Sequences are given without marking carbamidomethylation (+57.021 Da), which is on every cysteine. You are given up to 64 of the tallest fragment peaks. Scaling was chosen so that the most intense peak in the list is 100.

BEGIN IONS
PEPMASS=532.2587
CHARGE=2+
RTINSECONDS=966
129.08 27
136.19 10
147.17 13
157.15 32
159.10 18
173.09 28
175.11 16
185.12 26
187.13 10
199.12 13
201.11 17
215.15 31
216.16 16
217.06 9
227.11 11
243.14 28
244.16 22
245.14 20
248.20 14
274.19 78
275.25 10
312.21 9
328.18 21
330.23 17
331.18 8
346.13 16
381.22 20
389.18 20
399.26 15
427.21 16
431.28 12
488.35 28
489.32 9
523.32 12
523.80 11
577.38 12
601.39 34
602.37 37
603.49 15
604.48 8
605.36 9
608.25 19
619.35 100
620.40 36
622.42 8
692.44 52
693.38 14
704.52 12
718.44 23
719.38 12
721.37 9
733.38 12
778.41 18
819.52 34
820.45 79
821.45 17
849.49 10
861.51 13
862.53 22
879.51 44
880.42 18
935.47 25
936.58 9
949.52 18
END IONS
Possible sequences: {"EDTVMVDVR": 0.99}
PTMs: none
Formula: C43H74N12O17S
Theoretical neutral mass: 1062.5016 Da
Share of listed intensity explained: 39%
Bonds covered: 7 of 8
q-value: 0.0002
Observed mass: 1062.503 Da
Fragment assignments: y1-H2O (157.15); y1 (175.11); b2-H2O (227.11); b2 (245.14); y2 (274.19); b3-H2O (328.18); b3 (346.13); y3 (389.18); b4-H2O (427.21); y4 (488.35); y4 13C (489.32); p-H2O 2+ (523.32); y5-NH3 (602.37); y5-NH3 13C (603.49); y5 (619.35); y5 13C (620.40); y6 (718.44); y6 13C (719.38); y7 (819.52)

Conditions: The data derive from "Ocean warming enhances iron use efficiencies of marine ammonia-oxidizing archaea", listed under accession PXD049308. Species sampled: Nitrosopumilus maritimus SCM1. The study asks how growth temperature and iron availability interact to shape iron requirements and iron use efficiency in the marine ammonia-oxidizing archaeon Nitrosopumilus maritimus SCM1. Cultures were grown at 23, 27 and 32 °C under low-iron (250 nM) and high-iron (1.25 µM) conditions, and whole-cell proteomes were compared. Experimental condition: strain: SCM1; material: whole cells; medium: trace metal clean medium with 1 mM ammonia. The proteins underwent trypsin digestion. Spectra were acquired on Orbitrap Fusion. Fragment m/z values are accurate only to about 0.5.